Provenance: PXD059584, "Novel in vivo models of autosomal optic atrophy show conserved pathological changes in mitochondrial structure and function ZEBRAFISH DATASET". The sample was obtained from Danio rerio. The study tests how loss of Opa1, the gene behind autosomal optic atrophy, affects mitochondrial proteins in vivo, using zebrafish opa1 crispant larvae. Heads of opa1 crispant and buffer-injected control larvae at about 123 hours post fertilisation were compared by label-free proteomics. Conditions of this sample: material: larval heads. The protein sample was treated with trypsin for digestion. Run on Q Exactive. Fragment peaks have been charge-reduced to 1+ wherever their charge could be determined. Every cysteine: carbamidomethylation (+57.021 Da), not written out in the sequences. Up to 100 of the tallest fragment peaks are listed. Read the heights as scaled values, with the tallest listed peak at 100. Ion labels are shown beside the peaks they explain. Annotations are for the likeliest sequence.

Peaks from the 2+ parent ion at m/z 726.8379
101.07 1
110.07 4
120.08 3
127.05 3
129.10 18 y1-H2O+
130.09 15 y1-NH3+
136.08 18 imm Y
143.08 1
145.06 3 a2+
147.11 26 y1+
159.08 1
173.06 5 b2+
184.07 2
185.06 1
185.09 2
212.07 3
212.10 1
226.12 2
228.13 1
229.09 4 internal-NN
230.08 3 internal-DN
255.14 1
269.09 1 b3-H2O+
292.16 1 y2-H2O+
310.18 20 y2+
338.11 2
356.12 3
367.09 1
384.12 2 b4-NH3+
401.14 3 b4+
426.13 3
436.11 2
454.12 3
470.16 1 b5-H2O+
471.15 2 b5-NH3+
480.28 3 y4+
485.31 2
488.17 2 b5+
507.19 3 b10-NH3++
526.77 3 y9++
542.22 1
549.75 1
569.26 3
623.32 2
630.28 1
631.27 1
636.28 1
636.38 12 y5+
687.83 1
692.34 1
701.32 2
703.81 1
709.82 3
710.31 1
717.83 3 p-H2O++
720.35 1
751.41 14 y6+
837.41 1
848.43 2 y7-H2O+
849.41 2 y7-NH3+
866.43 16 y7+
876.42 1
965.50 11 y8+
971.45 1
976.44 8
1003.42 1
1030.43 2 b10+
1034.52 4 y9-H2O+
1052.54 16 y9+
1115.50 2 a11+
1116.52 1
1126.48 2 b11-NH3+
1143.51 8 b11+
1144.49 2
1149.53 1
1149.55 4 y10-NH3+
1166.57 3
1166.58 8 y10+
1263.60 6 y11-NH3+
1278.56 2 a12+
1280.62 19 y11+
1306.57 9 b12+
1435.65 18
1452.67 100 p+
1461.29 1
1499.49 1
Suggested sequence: GDNNSVDDRGLYK, probability 0.99
PTMs: none; Formula: C59H93N19O24; Calculated mass: 1451.6641 Da; Matched intensity: 78%; Cleavages seen: 11 of 12; Protein: Signal peptidase complex catalytic subunit SEC11 (sec11a, Q6DGR3); Location: 115-127; Species: Danio rerio; Observed mass: 1451.661 Da; Order taken from the database: G1-D2